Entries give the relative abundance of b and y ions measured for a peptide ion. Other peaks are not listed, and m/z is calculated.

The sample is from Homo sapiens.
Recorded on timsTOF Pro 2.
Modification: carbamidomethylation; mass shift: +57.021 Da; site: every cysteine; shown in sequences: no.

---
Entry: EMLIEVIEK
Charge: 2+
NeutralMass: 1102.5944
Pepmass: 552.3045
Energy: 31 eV
peak_mz: [261.090, 276.155, 374.174, 389.239, 487.258, 488.308, 617.350, 730.435, 843.519]
abundance: [19, 27, 47, 20, 19, 54, 100, 36, 39]
ann: ["b2", "y2", "b3", "y3", "b4", "y4", "y5", "y6", "y7"]

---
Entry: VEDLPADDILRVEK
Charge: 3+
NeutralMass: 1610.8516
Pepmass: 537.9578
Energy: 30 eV
peak_mz: [344.145, 375.224, 379.250, 436.764, 457.229, 531.325, 554.282, 578.322, 625.319, 634.864, 644.409, 692.378, 733.380, 757.493, 872.520, 968.457, 987.547, 1058.584, 1155.637]
abundance: [33, 19, 13, 29, 26, 46, 7, 100, 17, 20, 42, 37, 17, 30, 33, 6, 13, 41, 21]
ann: ["b3", "y3", "y6++", "y7++", "b4", "y4", "b5", "y10++", "b6", "y11++", "y5", "y12++", "b13++", "y6", "y7", "b9", "y8", "y9", "y10"]

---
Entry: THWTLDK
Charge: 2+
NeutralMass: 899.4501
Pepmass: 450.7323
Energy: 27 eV
peak_mz: [239.114, 262.140, 375.224, 425.193, 476.271, 526.241, 662.351]
abundance: [100, 31, 18, 44, 51, 51, 40]
ann: ["b2", "y2", "y3", "b3", "y4", "b4", "y5"]

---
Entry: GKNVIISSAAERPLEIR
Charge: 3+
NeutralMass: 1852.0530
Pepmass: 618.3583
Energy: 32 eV
peak_mz: [288.203, 300.167, 392.245, 399.235, 512.319, 527.804, 571.320, 614.836, 627.382, 671.378, 718.915, 727.920, 777.454, 783.484, 834.476, 839.978, 1228.664]
abundance: [24, 10, 46, 47, 26, 25, 47, 69, 23, 100, 38, 97, 62, 23, 69, 51, 57]
ann: ["y2", "b3", "y6++", "b4", "b5", "y9++", "y10++", "y11++", "y5", "y12++", "b14++", "y13++", "y14++", "y6", "y15++", "b16++", "y11"]

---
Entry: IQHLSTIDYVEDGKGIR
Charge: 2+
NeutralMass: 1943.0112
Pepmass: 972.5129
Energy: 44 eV
peak_mz: [345.224, 379.209, 492.293, 530.341, 579.325, 645.368, 680.373, 774.410, 793.457, 873.479, 908.484, 1036.542, 1071.547, 1151.569, 1170.615, 1365.701, 1452.733, 1565.817]
abundance: [19, 65, 100, 95, 30, 49, 54, 27, 38, 15, 14, 41, 73, 30, 14, 39, 32, 42]
ann: ["y3", "b3", "b4", "y5", "b5", "y6", "b6", "y7", "b7", "y8", "b8", "y9", "b9", "y10", "b10", "y12", "y13", "y14"]

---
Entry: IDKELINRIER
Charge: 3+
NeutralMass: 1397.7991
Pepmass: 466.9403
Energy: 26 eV
peak_mz: [229.118, 287.177, 304.162, 344.198, 400.741, 417.246, 457.283, 486.256, 491.788, 521.804, 573.347, 585.851, 599.340, 612.851, 643.365, 687.390, 800.474, 913.558, 982.568, 1042.600]
abundance: [12, 11, 4, 15, 3, 6, 38, 8, 11, 93, 2, 87, 8, 12, 100, 9, 6, 7, 4, 2]
ann: ["b2", "y4++", "y2", "y5++", "y6++", "y3", "y7++", "b4", "b8++", "y8++", "y4", "y9++", "b5", "b10++", "y10++", "y5", "y6", "y7", "b8", "y8"]